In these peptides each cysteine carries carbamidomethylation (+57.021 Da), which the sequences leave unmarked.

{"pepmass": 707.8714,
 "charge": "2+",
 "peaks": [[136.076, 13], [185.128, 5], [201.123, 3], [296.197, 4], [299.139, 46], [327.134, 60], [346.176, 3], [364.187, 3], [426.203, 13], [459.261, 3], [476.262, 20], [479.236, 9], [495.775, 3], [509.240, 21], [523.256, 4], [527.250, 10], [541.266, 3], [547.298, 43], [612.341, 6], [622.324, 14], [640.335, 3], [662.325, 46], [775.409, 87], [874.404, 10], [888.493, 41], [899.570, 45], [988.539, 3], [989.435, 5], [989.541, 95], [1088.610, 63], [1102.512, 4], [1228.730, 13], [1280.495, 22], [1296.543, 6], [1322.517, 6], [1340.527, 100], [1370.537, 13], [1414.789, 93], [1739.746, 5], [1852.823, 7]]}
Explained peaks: y1 +R[Label:13C(6)15N(4)] = 185.128; y4 +PGH = 476.262; y5 +A = 547.298; y6 +D = 662.325; y7 +I = 775.409; y8 +I = 888.493; y9 +T = 989.541; y10 +V = 1088.610; b2 +YY = 327.134; b3 +V = 426.203; b4 +T = 527.250; b5 +I = 640.335; b4-H2O = 509.240; b5-H2O = 622.324; a2 = 299.139; a5 = 612.341; internal-VT = 201.123; internal-YVT-H2O = 346.176; internal-YVT = 364.187; Imm-Y = 136.076
Sequences that fit:
1. YYVTIIDAPGHR[Label:13C(6)15N(4)] | 0.99
Modified residues: a heavy SILAC label on R12 | Elemental formula: C59[13C]6H97N13[15N]4O18 | Precursor mass error: +0.2 ppm

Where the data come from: The biological source of the sample is Homo sapiens. The sample: strain: Jurkat T cells with heavy-labelled Raji B cells; material: PD-1-OST affinity-purified complexes from cell lysate; extract: Strep-Tactin affinity purification. The digest was prepared with trypsin. Data were collected on Orbitrap Fusion Lumos. The software merged each recognised isotope cluster into one peak at charge 1.